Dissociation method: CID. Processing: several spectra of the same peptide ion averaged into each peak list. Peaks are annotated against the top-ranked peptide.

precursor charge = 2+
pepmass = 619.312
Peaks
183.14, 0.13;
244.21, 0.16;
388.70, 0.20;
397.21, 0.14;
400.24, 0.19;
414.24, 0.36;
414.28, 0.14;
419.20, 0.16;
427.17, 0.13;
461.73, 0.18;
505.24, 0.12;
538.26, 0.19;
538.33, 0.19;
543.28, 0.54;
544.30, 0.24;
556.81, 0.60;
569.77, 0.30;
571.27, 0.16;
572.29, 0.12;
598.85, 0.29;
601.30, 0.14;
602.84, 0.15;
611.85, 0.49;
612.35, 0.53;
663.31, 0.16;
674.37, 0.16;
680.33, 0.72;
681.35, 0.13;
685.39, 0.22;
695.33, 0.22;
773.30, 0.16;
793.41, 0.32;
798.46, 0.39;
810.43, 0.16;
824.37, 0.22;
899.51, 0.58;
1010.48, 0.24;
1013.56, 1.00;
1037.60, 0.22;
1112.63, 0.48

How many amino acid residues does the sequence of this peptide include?
Peptide length = 11 residues.

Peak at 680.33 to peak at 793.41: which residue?
The observed gap, 113.08, agrees with the residue mass of leucine or isoleucine (L/I), 113.08.

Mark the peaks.
414.24 y4+, 543.28 y5+ +E, 680.33 y6+ +H, 793.41 y7+ +L, 397.21 y7++, 461.73 y8++ +E, 505.24 y9++ +S, 569.77 y10++ +E, 695.33 b6+, 824.37 b7+ +E, 663.31 y6-NH3+, 388.70 y7-NH3++, 427.17 b4-H2O+

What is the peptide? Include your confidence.
VESELHEPAAR, 99%

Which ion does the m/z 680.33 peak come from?
It is y6+ at m/z 680.33: the last 6 residues (HEPAAR), charge 1+.

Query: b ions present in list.
b6 and b7.

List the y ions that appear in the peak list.
y4, y5, y6, y7, y8, y9 and y10.